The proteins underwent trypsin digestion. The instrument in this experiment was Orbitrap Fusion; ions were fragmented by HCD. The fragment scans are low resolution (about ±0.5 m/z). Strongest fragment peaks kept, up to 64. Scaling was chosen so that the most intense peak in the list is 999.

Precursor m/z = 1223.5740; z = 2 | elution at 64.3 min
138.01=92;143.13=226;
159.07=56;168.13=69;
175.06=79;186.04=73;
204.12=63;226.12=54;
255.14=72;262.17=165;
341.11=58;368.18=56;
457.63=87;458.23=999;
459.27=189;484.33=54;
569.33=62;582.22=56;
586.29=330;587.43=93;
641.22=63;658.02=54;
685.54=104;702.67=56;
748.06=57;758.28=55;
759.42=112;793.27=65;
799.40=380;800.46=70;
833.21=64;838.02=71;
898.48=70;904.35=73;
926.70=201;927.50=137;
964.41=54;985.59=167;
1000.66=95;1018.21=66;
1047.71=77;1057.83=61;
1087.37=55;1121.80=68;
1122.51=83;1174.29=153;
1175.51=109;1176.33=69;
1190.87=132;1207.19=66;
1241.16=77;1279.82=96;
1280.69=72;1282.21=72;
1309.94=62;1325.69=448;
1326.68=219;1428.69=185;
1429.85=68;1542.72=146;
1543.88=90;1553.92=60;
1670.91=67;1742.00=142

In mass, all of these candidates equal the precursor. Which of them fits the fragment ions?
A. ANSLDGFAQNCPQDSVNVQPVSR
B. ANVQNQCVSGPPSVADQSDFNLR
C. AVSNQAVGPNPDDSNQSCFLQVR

Candidate A. Series b and y, matched ions: 18 for A, 4 for B and 1 for C.

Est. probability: 99%
Ion assignments: b2-H2O (168.13) | y1 (175.06) | b2 (186.04) | b3-H2O (255.14) | y2 (262.17) | b4-H2O (368.18) | y4 (458.23) | y4 13C (459.27) | b5-NH3 (484.33) | y5-NH3 (569.33) | y5 (586.29) | y5 13C (587.43) | y6 (685.54) | b8-H2O (758.28) | b8-NH3 (759.42) | y7 (799.40) | y7 13C (800.46) | y8 (898.48) | b9 (904.35) | y9 (985.59) | y21-H2O 2+ or y21-NH3 2+ (1122.51) | y12 (1325.69) | y12 13C (1326.68) | y13 (1428.69) | y13 13C (1429.85) | y14 (1542.72) | y14 13C (1543.88) | y15 (1670.91) | y16 (1742.00)